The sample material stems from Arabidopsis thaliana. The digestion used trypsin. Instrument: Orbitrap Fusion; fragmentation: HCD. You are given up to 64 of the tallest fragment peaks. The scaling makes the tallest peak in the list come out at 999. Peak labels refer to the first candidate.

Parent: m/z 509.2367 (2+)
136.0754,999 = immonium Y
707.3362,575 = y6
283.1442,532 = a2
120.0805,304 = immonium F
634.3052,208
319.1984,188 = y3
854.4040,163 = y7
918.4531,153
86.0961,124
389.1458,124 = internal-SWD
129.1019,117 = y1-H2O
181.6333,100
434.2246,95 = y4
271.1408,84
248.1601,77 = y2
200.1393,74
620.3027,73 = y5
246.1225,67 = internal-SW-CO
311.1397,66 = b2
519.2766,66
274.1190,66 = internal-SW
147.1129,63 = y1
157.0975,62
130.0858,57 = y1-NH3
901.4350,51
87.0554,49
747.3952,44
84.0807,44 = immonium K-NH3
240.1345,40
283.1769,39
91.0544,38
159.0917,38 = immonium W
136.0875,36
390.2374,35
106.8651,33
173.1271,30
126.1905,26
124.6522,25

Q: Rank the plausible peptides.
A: YFSWDATK, confident, 99%